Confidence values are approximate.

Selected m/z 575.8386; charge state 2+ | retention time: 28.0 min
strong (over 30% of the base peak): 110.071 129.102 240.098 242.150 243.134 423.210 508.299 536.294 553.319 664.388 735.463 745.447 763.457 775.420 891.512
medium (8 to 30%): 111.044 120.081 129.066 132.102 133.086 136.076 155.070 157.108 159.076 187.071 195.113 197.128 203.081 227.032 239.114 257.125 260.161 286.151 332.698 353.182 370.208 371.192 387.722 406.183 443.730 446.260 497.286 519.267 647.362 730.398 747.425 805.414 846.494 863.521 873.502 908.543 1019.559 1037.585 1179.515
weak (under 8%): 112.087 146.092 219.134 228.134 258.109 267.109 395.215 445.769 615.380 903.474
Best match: REHIKVQQL 99%
Molecular formula: C50H87N17O14
Theoretical neutral mass: 1149.6618 Da
Intensity explained: 63%
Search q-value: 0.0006
Protein match: Eukaryotic translation initiation factor 4 gamma 1 (EIF4G1, Q04637)
Assignments:
mz,ion
132.102,y1
260.161,y2
615.380,y5
286.151,b2
423.210,b3
536.294,b4
664.388,b5
332.698,b5^2
763.457,b6
891.512,b7
446.260,b7^2
242.150,y2-18
243.134,y2-17
370.208,y3-18
371.192,y3-17
406.183,b3-17
519.267,b4-17
647.362,b5-17
745.447,b6-18
873.502,b7-18
395.215,a3
508.299,a4
735.463,a6
863.521,a7
228.134,internal VQ
239.114,internal EH-28
257.125,internal QQ
267.109,internal EH
110.071,Imm-H
112.087,Imm-R-17

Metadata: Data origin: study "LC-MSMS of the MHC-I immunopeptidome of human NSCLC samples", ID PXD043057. Organism(s): Homo sapiens. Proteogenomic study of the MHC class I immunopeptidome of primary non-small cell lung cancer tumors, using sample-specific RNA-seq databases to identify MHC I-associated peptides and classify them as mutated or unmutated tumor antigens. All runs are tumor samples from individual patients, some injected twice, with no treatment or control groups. These are peptides measured without any protease digest. Instrument used: orbitrap.